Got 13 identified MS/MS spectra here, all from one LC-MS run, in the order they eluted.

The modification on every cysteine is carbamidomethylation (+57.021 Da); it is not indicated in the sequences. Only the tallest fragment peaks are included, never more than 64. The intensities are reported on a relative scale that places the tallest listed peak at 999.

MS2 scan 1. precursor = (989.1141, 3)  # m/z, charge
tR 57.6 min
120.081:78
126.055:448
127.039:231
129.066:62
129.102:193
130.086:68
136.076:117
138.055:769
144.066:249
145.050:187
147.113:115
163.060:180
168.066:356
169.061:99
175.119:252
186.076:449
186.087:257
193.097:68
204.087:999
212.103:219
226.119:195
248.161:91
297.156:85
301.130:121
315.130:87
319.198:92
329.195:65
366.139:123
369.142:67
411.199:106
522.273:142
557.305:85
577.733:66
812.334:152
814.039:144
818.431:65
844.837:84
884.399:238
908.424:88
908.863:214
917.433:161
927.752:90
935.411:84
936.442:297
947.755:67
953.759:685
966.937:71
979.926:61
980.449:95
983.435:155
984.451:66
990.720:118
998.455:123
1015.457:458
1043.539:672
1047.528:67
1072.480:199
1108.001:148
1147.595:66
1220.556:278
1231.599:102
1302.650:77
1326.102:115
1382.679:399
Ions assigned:
175.119	y1 +R
917.433	y8
1231.599	y11 +GEK
966.937	y18(2+)
1015.457	y19(2+) +P
1072.480	y20(2+) +N
1108.001	y21(2+) +A
1220.556	y23(2+) +PQ
1326.102	y25(2+) +PN
884.399	y25(3+)
186.087	b2 +GQ
315.130	b3 +E
169.061	b2-NH3
983.435	precursor-NH3(3+)
Likeliest peptide: GQEPNPQANPSNNDEAAGEKAENAEIDR (prob. 90%)
Precursor error: +4.1 ppm | Bond coverage: 10 of 27 | Protein: Midasin (A0A8R2C839) | Residues: 4793-4820 | Order not shown by the fragments: G1-Q2, P4-N5, P6-Q7, S11-A17, G18-K20, A21-D27

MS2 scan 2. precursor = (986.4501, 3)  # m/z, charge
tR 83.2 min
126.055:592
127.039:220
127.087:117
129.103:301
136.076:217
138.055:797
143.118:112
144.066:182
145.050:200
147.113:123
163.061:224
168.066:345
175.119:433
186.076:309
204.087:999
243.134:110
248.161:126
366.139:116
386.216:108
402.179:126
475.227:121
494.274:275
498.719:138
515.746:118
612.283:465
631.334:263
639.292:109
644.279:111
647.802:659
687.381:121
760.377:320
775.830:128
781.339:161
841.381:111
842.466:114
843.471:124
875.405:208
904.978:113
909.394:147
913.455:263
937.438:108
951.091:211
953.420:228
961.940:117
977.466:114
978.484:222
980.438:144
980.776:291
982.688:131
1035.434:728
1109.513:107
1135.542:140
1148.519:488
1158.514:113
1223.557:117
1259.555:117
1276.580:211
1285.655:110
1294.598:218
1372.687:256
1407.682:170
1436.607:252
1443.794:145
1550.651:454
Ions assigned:
175.119	y1 +R
494.274	y4 +GYV
631.334	y5 +H
760.377	y6 +E
875.405	y7 +D
1035.434	y8 +C
1148.519	y9 +I
1276.580	y10 +Q
1436.607	y11 +C
1550.651	y12 +N
775.830	y12(2+)
402.179	b3 +YTH
644.279	b5 +NQ
781.339	b6 +H
909.394	b7 +Q
498.719	b8(2+) +S
1109.513	b9 +L
1223.557	b10 +N
612.283	b10(2+)
1294.598	b11 +A
647.802	b11(2+)
1407.682	b12 +I
841.381	b14(2+) +NC
1259.555	y10-NH3
639.292	b11-NH3(2+)
980.438	precursor-H2O(3+)
980.776	precursor-NH3(3+)
136.076	Imm-Y
Likeliest peptide: YTHNQHQSLNAINCQICDEHGYVR (prob. 99%)
Precursor error: +6.5 ppm | Bond coverage: 18 of 23 | Protein: Uncharacterized protein (A0A8R2M5H8) | Residues: 401-424 | Order not shown by the fragments: Y1-H3, N4-Q5, G21-V23

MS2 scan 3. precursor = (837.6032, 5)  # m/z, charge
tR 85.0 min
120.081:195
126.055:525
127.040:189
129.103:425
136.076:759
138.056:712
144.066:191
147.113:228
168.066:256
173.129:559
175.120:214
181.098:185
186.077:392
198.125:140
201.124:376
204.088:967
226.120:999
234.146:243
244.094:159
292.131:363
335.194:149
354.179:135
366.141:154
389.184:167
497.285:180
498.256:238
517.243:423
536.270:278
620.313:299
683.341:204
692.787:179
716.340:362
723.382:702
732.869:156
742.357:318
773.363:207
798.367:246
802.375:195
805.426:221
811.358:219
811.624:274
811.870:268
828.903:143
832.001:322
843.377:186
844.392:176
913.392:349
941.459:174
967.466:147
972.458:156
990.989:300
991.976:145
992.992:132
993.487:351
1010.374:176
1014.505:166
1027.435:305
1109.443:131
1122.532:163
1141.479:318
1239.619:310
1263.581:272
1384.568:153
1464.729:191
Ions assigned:
175.120	y1 +R
497.285	y4 +PQP
723.382	y6 +PE
1014.505	y8 +YQ
1239.619	y10 +PQ
620.313	y10(2+)
1464.729	y12 +PQ
732.869	y12(2+)
990.989	y16(2+)
292.131	b2 +YQ
389.184	b3 +P
517.243	b4 +Q
773.363	b6 +QQ
1263.581	b10
354.179	internal QPQ
716.340	internal PQYQAQ
742.357	internal PQPQYQ
136.076	Imm-Y
Likeliest peptide: YQPQQQYQAQPQYQAQPQPQYQPQPQYQPEPQPR (prob. 90%)
Precursor error: +5.3 ppm | Bond coverage: 12 of 33 | Protein: Putative cuticle protein (BmorCPR10, C0H6K1) | Residues: 176-209 | Order not shown by the fragments: Y1-Q2, Y7-Q10, P11-Q18, P19-Q22, P23-Q24, P25-Q26, Y27-Q28, P29-E30, P31-P33

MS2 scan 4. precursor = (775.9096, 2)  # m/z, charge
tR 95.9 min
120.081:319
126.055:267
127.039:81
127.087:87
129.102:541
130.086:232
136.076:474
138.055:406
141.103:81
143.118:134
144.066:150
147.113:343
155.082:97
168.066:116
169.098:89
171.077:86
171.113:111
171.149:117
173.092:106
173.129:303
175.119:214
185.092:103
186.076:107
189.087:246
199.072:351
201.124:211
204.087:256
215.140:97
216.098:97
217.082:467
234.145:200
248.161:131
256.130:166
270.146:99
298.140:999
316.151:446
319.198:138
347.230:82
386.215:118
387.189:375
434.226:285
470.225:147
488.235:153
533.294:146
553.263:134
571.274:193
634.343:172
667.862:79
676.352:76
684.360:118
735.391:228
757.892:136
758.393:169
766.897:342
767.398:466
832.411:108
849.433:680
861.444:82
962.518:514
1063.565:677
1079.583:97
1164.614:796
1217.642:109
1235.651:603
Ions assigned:
147.113	y1 +K
248.161	y2 +T
319.198	y3 +A
434.226	y4 +D
533.294	y5 +V
634.343	y6 +T
735.391	y7 +T
849.433	y8 +N
962.518	y9 +L
1063.565	y10 +T
1164.614	y11 +T
1235.651	y12 +A
667.862	y13(2+) +V
217.082	b2 +DT
316.151	b3 +V
387.189	b4 +A
488.235	b5 +T
129.102	y1-H2O
130.086	y1-NH3
832.411	y8-NH3
1217.642	y12-H2O
199.072	b2-H2O
298.140	b3-H2O
470.225	b5-H2O
571.274	b6-H2O
684.360	b7-H2O
189.087	a2
766.897	precursor-H2O(2+)
143.118	internal VA-CO
155.082	internal AT-H2O
171.113	internal VA
173.092	internal AT
173.129	internal TV-CO
201.124	internal TV
215.140	internal TL
216.098	internal NT
767.398	precursor-H2O(2+) M+1
Likeliest peptide: DTVATTLNTTVDATK (prob. 99%)
Precursor error: +13.6 ppm | Bond coverage: 13 of 14 | Order not shown by the fragments: D1-T2

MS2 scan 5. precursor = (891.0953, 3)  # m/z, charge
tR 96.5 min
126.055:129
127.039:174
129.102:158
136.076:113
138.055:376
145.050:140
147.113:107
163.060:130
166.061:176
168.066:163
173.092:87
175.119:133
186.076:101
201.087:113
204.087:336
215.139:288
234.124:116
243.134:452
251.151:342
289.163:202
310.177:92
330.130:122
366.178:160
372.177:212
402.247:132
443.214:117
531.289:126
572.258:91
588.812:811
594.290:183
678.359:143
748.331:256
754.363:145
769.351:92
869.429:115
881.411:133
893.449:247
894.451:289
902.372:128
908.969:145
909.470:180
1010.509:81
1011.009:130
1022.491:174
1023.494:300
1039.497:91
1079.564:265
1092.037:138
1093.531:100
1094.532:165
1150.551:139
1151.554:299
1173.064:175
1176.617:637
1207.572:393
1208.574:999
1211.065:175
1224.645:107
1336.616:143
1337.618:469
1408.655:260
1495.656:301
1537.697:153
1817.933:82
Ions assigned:
147.113	y1 +K
310.177	y2 +Y
869.429	y7
1079.564	y9 +PL
1176.617	y10 +P
588.812	y10(2+)
754.363	y13(2+) +DSE
1039.497	y18(2+)
1211.065	y21(2+) +DVE
251.151	b2 +IH
366.178	b3 +D
594.290	b5 +VE
1495.656	b13
748.331	b13(2+)
129.102	y1-H2O
136.076	Imm-Y
Likeliest peptide: IHDVEPDKTEDSEPPLTTEDIYK (prob. 90%)
Precursor error: +3.5 ppm | Bond coverage: 9 of 22 | Protein: Fatty acid synthase (A0A8R2R2F9) | Residues: 976-998 | Order not shown by the fragments: I1-H2, V4-E5, P6-E10, D11-E13, P15-L16, T17-I21
Probably co-isolated: LEEAEGGAESQFEINR, 2+, precursor 889.92. Ions: y1 175.119, b2 243.134, y2 289.163, b3 372.177, y3 402.247, b4 443.214, y4 531.289, b5 572.258, y5 678.359, y7 893.449, y8 1022.491, y9 1093.531, y10 1150.551, y11 1207.572, y12 1336.616

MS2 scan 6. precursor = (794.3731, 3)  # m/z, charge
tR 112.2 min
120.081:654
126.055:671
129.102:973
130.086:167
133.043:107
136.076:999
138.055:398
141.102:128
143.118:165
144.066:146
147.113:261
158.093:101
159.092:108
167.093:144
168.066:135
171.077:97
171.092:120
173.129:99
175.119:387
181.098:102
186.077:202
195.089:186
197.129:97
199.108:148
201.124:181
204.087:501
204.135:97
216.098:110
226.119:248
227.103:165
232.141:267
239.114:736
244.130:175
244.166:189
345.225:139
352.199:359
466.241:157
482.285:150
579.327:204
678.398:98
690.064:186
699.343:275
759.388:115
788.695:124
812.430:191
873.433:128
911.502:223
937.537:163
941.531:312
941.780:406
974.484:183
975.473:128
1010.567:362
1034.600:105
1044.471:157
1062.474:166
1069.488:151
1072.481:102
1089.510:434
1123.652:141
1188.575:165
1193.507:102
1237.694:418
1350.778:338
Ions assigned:
175.119	y1 +R
232.141	y2 +G
345.225	y3 +I
482.285	y4 +H
759.388	y6 +NY
873.433	y7 +N
974.484	y8 +T
1089.510	y9 +D
1188.575	y10 +V
1069.488	y19(2+)
244.130	b2 +KD
1062.474	b10
1193.507	b11 +M
158.093	y1-NH3
1072.481	y9-NH3
226.119	b2-H2O
227.103	b2-NH3
1044.471	b10-H2O
788.695	precursor-NH3(3+)
120.081	Imm-F
136.076	Imm-Y
Likeliest peptide: KDPEAETGFSMVDTNNYHIGR (prob. 99%)
Precursor error: +9.3 ppm | Bond coverage: 11 of 20 | Protein: protein-glutamine gamma-glutamyltransferase (A0A8R2R716) | Residues: 404-424 | Order not shown by the fragments: K1-D2, P3-S10, N16-Y17

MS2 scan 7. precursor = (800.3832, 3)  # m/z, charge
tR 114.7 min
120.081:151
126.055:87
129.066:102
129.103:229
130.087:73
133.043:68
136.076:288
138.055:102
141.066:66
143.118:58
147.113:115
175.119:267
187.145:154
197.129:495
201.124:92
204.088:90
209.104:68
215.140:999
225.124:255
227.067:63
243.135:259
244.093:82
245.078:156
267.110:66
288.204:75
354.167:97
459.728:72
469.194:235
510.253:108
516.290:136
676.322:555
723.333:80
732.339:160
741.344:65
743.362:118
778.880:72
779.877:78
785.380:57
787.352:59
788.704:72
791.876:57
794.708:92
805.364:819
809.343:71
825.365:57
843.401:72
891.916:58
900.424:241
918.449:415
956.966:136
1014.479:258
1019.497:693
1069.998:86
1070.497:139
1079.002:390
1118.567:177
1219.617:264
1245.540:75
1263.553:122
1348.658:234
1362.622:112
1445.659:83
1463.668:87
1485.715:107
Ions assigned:
175.119	y1 +R
288.204	y2 +L
516.290	y4 +NN
676.322	y5 +C
805.364	y6 +E
918.449	y7 +L
459.728	y7(2+)
1019.497	y8 +T
510.253	y8(2+)
1118.567	y9 +V
1219.617	y10 +T
1348.658	y11 +E
1485.715	y12 +H
743.362	y12(2+)
778.880	y13(2+) +A
843.401	y14(2+) +E
900.424	y15(2+) +N
956.966	y16(2+) +L
1014.479	y17(2+) +D
1079.002	y18(2+) +E
243.135	b2 +EL
741.344	b13(2+)
787.352	y6-H2O
891.916	y15-NH3(2+)
1069.998	y18-H2O(2+)
1070.497	y18-NH3(2+)
225.124	b2-H2O
354.167	b3-H2O
469.194	b4-H2O
825.365	b7-H2O
1263.553	b11-H2O
1362.622	b12-H2O
1463.668	b13-H2O
732.339	b13-H2O(2+)
215.140	a2
794.708	precursor-NH3(3+)
201.124	internal TV
209.104	internal AH
227.067	internal ED-H2O
244.093	internal NE
245.078	internal ED
267.110	internal HE
133.043	Imm-C(cam)
Likeliest peptide: ELEDLNEAHETVTLECNNLR (prob. 99%)
Precursor error: +8.6 ppm | Bond coverage: 17 of 19 | Order not shown by the fragments: E1-L2

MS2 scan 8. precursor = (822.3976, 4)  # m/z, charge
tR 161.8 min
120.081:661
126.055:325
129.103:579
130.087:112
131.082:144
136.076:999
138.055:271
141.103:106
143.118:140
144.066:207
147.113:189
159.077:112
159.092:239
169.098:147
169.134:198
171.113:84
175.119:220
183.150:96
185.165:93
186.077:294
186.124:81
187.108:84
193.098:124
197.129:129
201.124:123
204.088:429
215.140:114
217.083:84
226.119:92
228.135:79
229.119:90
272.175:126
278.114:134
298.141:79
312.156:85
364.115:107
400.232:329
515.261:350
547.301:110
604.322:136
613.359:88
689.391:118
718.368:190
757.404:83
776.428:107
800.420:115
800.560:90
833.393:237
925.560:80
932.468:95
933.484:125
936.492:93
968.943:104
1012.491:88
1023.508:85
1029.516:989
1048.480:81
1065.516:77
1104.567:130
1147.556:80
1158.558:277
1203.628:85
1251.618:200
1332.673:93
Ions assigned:
175.119	y1 +R
547.301	y5
604.322	y6 +G
718.368	y7 +N
833.393	y8 +D
932.468	y9 +V
1029.516	y10 +P
515.261	y10(2+)
1158.558	y11 +E
968.943	y18(2+)
171.113	b2 +LG
613.359	b6
776.428	b7 +Y
1251.618	b12
1012.491	y10-NH3
1332.673	b13-H2O
143.118	a2
131.082	internal TG-CO
159.077	internal TG
169.134	internal PV-CO
197.129	internal PV
201.124	internal VT
215.140	internal TL
217.083	internal DT
226.119	internal PGA
229.119	internal LD
278.114	internal YN
312.156	internal PVD
120.081	Imm-F
136.076	Imm-Y
Likeliest peptide: LGLDTLYTGTTDVTGDEYNVEPVDNGPGAFR (prob. 90%)
Precursor error: +9.1 ppm | Bond coverage: 13 of 30 | Protein: Large ribosomal subunit protein uL18 (RpL5, O76190) | Residues: 113-143 | Order not shown by the fragments: L1-G2, L3-L6, T8-D12, T14-V20, P27-F30

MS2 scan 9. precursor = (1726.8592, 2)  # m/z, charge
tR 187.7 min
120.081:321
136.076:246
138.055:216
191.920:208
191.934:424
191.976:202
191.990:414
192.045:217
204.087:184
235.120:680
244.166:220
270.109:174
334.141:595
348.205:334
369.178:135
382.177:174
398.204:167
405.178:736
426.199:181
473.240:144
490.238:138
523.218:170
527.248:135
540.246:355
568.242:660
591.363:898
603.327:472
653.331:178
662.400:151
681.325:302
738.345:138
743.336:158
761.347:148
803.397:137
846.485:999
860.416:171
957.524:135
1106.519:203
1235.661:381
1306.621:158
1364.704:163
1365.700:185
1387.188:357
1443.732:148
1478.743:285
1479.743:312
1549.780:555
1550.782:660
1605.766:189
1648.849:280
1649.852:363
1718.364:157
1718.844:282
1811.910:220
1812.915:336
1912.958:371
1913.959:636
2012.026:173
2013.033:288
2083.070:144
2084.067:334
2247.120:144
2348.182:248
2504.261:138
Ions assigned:
244.166	y2 +PK
591.363	y5 +PHI
662.400	y6 +A
846.485	y8 +PS
1235.661	y12
1364.704	y13 +E
1478.743	y14 +N
1549.780	y15 +A
1648.849	y16 +V
1811.910	y17 +Y
1912.958	y18 +T
2012.026	y19 +V
2083.070	y20 +A
334.141	b3 +GEF
405.178	b4 +A
568.242	b5 +Y
681.325	b6 +I
738.345	b7 +G
1106.519	b11
957.524	y9-NH3
540.246	a5
653.331	a6
235.120	internal PH
270.109	internal GPD
348.205	internal PHI
369.178	internal PDGV
382.177	internal FAY
490.238	internal PSAPH
603.327	internal PSAPHI
120.081	Imm-F
136.076	Imm-Y
1365.700	y13 M+1
1479.743	y14 M+1
1550.782	y15 M+1
1649.852	y16 M+1
1812.915	y17 M+1
1913.959	y18 M+1
2013.033	y19 M+1
2084.067	y20 M+1
Likeliest peptide: GEFAYIGPDGVTYAVTYVANEGGFQPSAPHIPK (prob. 99%)
Precursor error: +9.1 ppm | Bond coverage: 19 of 32 | Protein: LCP18 (692371, O96052) | Residues: 72-104 | Order not shown by the fragments: G1-F3, P8-V11, T12-Y13, G22-Q25, P26-S27, P29-I31, P32-K33

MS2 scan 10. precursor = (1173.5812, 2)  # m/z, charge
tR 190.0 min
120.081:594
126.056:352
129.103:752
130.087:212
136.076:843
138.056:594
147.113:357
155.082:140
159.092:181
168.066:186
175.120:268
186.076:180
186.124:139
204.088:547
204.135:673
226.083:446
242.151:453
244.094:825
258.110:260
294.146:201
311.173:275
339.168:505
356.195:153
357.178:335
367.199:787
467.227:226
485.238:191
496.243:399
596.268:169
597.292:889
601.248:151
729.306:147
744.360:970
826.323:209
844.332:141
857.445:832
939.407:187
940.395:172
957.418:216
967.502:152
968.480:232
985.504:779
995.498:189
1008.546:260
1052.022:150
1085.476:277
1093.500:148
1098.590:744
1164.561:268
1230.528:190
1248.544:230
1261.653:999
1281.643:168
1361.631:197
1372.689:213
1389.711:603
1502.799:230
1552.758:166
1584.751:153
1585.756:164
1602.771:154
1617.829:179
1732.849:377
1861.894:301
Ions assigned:
147.113	y1 +K
204.135	y2 +G
367.199	y3 +Y
496.243	y4 +E
597.292	y5 +T
744.360	y6 +F
857.445	y7 +L
985.504	y8 +Q
1098.590	y9 +L
1261.653	y10 +Y
1389.711	y11 +Q
1502.799	y12 +L
1617.829	y13 +D
1732.849	y14 +D
1861.894	y15 +E
1052.022	y17(2+) +LQ
244.094	b2 +EN
357.178	b3 +L
485.238	b4 +Q
729.306	b6 +ED
844.332	b7 +D
957.418	b8 +L
1085.476	b9 +Q
1248.544	b10 +Y
1361.631	b11 +L
1602.771	b13 +QL
129.103	y1-H2O
130.087	y1-NH3
186.124	y2-H2O
968.480	y8-NH3
1372.689	y11-NH3
226.083	b2-H2O
339.168	b3-H2O
467.227	b4-H2O
596.268	b5-H2O
826.323	b7-H2O
939.407	b8-H2O
940.395	b8-NH3
1230.528	b10-H2O
1584.751	b13-H2O
1585.756	b13-NH3
1164.561	precursor-H2O(2+)
242.151	internal LQ
258.110	internal QE
356.195	internal NLQ
120.081	Imm-F
136.076	Imm-Y
Likeliest peptide: ENLQEDDLQYLQLFTEYGK (prob. 99%)
Precursor error: +17.7 ppm | Bond coverage: 17 of 18 | Protein: GB1/RHD3-type G domain-containing protein (101737960, A0A8R2ANI8) | Residues: 157-175 | Order not shown by the fragments: E1-N2

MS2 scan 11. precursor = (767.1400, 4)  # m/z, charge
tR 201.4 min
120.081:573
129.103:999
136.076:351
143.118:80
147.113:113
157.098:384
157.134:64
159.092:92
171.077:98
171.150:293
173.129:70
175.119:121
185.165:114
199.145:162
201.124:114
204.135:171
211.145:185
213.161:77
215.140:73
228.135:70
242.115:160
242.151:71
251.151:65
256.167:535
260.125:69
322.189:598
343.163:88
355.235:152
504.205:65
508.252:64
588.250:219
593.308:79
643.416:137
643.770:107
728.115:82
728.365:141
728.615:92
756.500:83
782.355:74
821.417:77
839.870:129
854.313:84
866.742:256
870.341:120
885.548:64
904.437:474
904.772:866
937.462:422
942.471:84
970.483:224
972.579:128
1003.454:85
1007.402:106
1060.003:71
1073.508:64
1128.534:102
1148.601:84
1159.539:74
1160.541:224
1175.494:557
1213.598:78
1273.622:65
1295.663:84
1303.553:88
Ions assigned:
175.119	y1 +R
322.189	y2 +F
508.252	y4 +AD
870.341	y7 +CSD
1007.402	y8 +H
504.205	y8(2+)
1175.494	y10 +PA
588.250	y10(2+)
1303.553	y11 +Q
782.355	y13(2+) +FI
839.870	y14(2+) +D
1003.454	y17(2+) +DIV
1060.003	y18(2+) +I
1128.534	y19(2+) +H
866.742	y22(3+) +NDI
904.437	y23(3+) +L
937.462	y24(3+) +V
970.483	y25(3+) +V
728.115	y25(4+)
157.098	b2 +GV
256.167	b3 +V
355.235	b4 +V
643.770	y11-NH3(2+)
129.103	a2
171.150	internal VV-CO
185.165	internal VL-CO
199.145	internal VV
213.161	internal VL
228.135	internal LN
242.151	internal IQ
251.151	internal IH
343.163	internal LND
120.081	Imm-F
728.365	y25(4+) M+1
728.615	y25(4+) M+2
904.772	y23(3+) M+1
Likeliest peptide: GVVVLNDIHIDIVDFIQPAHCSDADFR (prob. 99%)
Precursor error: +7.6 ppm | Bond coverage: 16 of 26 | Order not shown by the fragments: G1-V2, N6-I8, D11-V13, F15-I16, P18-A19, C21-D23, A24-D25

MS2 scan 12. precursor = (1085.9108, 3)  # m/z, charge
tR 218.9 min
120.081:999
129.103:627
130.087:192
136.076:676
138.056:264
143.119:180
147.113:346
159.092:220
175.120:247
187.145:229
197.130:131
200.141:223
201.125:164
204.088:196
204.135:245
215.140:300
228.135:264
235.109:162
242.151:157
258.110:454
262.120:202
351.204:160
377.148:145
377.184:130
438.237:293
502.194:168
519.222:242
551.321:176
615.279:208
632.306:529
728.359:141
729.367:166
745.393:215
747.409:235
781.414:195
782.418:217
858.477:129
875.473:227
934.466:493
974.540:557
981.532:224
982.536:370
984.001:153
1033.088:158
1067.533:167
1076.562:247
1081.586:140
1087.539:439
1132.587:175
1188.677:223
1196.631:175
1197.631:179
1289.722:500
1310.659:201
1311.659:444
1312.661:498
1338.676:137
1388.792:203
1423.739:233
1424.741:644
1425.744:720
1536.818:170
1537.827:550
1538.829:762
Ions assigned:
147.113	y1 +K
747.409	y6
875.473	y7 +Q
438.237	y7(2+)
974.540	y8 +V
1188.677	y10 +TI
1289.722	y11 +T
1388.792	y12 +V
215.140	b2 +TL
129.103	y1-H2O
130.087	y1-NH3
197.130	b2-H2O
187.145	a2
Likeliest peptide: TLVGGAAGTQEQLADAAQNAVTTIVQLCEVVK (prob. 90%)
Precursor error: +8.9 ppm | Bond coverage: 8 of 31 | Order not shown by the fragments: T1-L2, V3-A20, T23-I24, L27-V31
Probably co-isolated: AADFNIILDDVSLTELSFGK, 2+, precursor 1084.57. Ions: y2 204.135, b3 258.110, y3 351.204, b5 519.222, y5 551.321, b6 632.306, b7 745.393, y7 781.414, b8 858.477, y9 981.532, y12 1310.659, y13 1423.739, y14 1536.818

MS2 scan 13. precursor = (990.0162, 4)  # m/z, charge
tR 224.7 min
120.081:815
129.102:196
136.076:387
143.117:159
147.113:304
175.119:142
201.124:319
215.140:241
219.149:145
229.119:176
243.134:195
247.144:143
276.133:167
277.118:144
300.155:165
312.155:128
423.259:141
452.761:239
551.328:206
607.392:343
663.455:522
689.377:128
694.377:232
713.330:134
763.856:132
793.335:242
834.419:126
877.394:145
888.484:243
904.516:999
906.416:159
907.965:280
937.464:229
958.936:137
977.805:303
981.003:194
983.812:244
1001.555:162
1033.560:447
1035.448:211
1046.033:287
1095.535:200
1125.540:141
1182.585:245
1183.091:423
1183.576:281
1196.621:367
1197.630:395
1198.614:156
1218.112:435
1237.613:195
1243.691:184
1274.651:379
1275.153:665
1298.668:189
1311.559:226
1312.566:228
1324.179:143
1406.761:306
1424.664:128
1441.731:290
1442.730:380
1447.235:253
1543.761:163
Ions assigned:
175.119	y1 +R
834.419	y13(2+)
907.965	y14(2+) +F
1046.033	y16(2+) +LY
1182.585	y18(2+) +CI
1218.112	y19(2+) +A
1274.651	y20(2+) +I
1324.179	y21(2+) +V
229.119	b2 +DL
312.155	b3-H2O
201.124	a2
276.133	internal AFG
120.081	Imm-F
136.076	Imm-Y
1183.091	y18(2+) M+1
1275.153	y20(2+) M+1
Likeliest peptide: DLTFTGVIAFGSTVIACILYFIEMMNEVRPFVFR (prob. 90%)
Precursor error: +7.0 ppm | Bond coverage: 9 of 33 | Protein: Similar to amino acid transporter (os, G1UH29) | Residues: 185-218 | Order not shown by the fragments: D1-L2, T3-T13, C17-I18, L19-Y20, I22-F33
Probably co-isolated: IEGGDSSFLEFEITGSTYEPIGDVYLK, 3+, precursor 989.48. Ions: y1 147.113, b2 243.134, b3 300.155, y3 423.259, y6 694.377, b8 793.335, y8 904.516, b9 906.416, y9 1033.560, y10 1196.621, b13 1424.664, y13 1441.731

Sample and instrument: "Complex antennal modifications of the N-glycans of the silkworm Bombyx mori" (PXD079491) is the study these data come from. Sample organism: Bombyx mori. Sample conditions: extract: HILIC glycopeptide enrichment, trypsin in-solution digest. The digestion used trypsin. Fragmentation was carried out by HCD, with Q Exactive HF as the instrument.